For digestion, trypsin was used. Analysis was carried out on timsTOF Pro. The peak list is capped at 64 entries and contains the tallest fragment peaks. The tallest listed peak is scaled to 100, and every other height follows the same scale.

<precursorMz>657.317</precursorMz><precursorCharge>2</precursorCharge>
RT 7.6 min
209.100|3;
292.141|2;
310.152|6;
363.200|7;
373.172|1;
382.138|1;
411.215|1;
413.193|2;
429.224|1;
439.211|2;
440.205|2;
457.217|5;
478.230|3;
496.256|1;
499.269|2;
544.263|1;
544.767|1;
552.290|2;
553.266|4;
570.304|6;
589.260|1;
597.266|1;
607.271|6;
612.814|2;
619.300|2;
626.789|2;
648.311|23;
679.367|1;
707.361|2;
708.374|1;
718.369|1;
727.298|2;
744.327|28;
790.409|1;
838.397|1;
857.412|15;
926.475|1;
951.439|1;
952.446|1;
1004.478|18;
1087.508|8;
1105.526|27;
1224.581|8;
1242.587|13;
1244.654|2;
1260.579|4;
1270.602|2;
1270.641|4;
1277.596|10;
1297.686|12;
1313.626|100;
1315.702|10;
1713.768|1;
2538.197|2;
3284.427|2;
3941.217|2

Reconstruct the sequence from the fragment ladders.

Precursor m/z 657.317 at 2+ works out to 1312.619 Da neutral mass.

We read the y series from the C-terminus, starting from water plus a proton (19.018):
y(n) 363.200: +344.182 = an unassigned stretch
y(n) 478.230: +115.030 = D
y(n) 607.271: +129.041 = E
y(n) 744.327: +137.056 = H
y(n) 857.412: +113.085 = L/I
y(n) 1004.478: +147.066 = F
y(n) 1105.526: +101.048 = T
y(n) 1242.587: +137.061 = H
What is left from the last y ion to MH+: 71.04 = A

b ions read from the N-terminal end; the starting point is a proton (1.007):
b2 209.100: +208.093 = tentatively A + H, order unknown
b3 310.152: +101.052 = T
b4 457.217: +147.065 = F
b5 570.304: +113.087 = L/I
b6 707.361: +137.057 = H
b8 951.439: +244.078 = tentatively D + E, or M(+15.99) + P, order unknown
From the final b ion to the full peptide (MH+, water subtracted): 344.18 = an unassigned stretch

These singly charged ions give only part of the sequence: AHTFLHED(344.182 Da). Read L as L or I.

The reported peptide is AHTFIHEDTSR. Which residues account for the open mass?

TSR weighs 344.181, for the gap of 344.182.
Calculated mass 1312.616 Da; observed 1312.619 Da.

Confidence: almost certain
What each peak is: y3 = 363.200 | y4 = 478.230 | y5 = 607.271 | y6 = 744.327 | y7 = 857.412 | y8 = 1004.478 | y9 = 1105.526 | y9 2+ = 553.266 | y10 = 1242.587 | b2 = 209.100 | b3 = 310.152 | b4 = 457.217 | b5 = 570.304 | b6 = 707.361 | b8 = 951.439 | y5-H2O = 589.260 | y6-NH3 = 727.298 | y9-H2O = 1087.508 | y9-H2O 2+ = 544.263 | y10-H2O = 1224.581 | b3-H2O = 292.141 | b4-H2O = 439.211 | b5-H2O = 552.290 | a4 = 429.224 | a6 = 679.367 | precursor-H2O 2+ = 648.311 | precursor = 1313.626 | internal-HED = 382.138 | internal-HTFI = 499.269 | y9-H2O 2+ isotope = 544.767 | b8 isotope = 952.446